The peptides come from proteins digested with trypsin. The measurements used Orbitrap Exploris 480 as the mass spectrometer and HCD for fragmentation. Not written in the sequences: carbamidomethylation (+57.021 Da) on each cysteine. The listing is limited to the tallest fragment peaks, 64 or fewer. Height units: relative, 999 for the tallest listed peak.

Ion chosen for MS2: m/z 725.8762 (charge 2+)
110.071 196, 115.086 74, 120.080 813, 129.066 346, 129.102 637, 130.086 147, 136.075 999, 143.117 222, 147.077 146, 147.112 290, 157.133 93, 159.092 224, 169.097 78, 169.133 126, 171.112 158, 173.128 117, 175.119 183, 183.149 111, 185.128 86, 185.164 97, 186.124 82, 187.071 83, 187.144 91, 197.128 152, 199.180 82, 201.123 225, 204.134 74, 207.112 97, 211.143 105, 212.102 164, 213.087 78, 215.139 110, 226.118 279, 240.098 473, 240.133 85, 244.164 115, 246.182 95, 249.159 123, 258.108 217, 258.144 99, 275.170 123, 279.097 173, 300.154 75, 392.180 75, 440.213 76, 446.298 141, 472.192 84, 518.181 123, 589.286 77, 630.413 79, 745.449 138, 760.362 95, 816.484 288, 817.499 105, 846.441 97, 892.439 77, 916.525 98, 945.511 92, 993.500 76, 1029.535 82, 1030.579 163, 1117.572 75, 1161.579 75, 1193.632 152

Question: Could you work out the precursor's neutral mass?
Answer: A neutral mass of 1449.738 Da follows from (m/z − 1.00728) × 2.

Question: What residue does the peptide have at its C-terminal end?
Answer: Lysine [K].

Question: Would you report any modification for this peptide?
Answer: The answer is no.

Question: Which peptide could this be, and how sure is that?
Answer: EQYDVADAISIVK - very high, 99%

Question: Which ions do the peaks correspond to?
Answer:
y(1)-H2O+: 129.102
y(1)-NH3+: 130.086
imm. Y: 136.075
y(1)+: 147.112
b(2)-H2O+: 240.098
y(2)+: 246.182
b(2)+: 258.108
DAI internal: 300.154
y(4)+: 446.298
b(4)-H2O+: 518.181
y(6)+: 630.413
y(7)+: 745.449
y(8)+: 816.484
y(10)+: 1030.579
y(11)+: 1193.632